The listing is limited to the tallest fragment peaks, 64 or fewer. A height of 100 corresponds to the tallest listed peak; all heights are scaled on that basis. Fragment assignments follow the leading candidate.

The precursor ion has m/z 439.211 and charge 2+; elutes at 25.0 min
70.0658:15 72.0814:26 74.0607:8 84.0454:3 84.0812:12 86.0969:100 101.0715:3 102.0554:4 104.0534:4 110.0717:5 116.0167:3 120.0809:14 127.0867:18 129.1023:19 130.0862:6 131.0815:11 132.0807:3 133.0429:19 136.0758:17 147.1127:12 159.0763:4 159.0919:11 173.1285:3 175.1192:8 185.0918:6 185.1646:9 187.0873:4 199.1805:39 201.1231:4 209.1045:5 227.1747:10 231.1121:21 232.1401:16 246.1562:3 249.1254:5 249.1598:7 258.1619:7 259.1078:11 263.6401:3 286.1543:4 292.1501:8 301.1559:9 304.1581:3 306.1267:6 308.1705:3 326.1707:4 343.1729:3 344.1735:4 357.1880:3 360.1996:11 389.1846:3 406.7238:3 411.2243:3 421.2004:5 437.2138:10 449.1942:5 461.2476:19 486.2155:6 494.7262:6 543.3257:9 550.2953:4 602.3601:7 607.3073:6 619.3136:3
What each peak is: 74.0607 = imm(T) | 84.0454 = a1 | 101.0715 = imm(Q) | 120.0809 = imm(F) | 175.1192 = y1 | 231.1121 = a2 | 232.1401 = y2 | 259.1078 = b2 | 301.1559 = y6-H2O^2 | 343.1729 = y3-NH3 | 360.1996 = y3 | 461.2476 = y4 | 619.3136 = y6
Best hit: (-17.03)-QFGTTQGR
Conf.: 0.99
Source protein: Large ribosomal subunit protein uL22 (PSYICH_LOCUS4508, A0A9P0G846)
Organism: Psylliodes chrysocephalus
Neutral mass: 876.407 Da

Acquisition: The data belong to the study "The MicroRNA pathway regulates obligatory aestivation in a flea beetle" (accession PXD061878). Sample origin: Psylliodes chrysocephalus. Experimental condition: material: whole body, adult females (pool of 4). Proteins were proteolysed with trypsin. These are HCD spectra acquired on Q Exactive.